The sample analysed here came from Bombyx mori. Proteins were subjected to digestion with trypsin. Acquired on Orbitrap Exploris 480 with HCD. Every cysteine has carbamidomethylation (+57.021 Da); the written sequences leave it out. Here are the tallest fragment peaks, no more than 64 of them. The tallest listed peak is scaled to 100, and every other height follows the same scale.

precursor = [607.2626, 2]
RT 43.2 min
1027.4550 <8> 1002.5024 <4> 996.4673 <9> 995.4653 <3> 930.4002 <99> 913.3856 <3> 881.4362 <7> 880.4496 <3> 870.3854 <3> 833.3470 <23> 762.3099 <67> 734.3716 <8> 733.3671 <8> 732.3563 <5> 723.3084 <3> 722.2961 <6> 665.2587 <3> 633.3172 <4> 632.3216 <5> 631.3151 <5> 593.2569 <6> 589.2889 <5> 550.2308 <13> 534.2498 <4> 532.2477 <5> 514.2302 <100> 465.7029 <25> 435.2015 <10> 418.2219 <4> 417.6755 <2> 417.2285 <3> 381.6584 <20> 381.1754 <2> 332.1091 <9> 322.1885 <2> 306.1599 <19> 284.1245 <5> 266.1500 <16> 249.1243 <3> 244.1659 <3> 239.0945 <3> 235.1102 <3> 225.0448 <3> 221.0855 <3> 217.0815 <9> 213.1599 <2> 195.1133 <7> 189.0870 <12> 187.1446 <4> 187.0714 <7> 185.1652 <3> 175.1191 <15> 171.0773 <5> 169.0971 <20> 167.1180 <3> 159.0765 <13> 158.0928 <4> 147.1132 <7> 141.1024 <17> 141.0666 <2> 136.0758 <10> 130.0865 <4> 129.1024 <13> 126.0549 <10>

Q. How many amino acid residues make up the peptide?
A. Residue count: 11.

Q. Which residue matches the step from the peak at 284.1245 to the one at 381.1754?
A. It works out to 97.0509, which fits proline (P) (residue mass 97.0528).

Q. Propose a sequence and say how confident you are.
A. DAPPAPDDEMR
Est. probability: 0.99

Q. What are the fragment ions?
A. int(AP-CO) 141.1024; y1-NH3 158.0928; a2 159.0765; int(PP-CO) 167.1180; int(AP) 169.0971; y1 175.1191; b2 187.0714; int(PP) 195.1133; int(APP) 266.1500; b3 284.1245; y2 306.1599; b4 381.1754; y6²⁺ 381.6584; y3 435.2015; y8²⁺ 465.7029; y9²⁺ 514.2302; y4 550.2308; int(PPAPDD) 593.2569; y5 665.2587; y6 762.3099; y7 833.3470; y8 930.4002; y9 1027.4550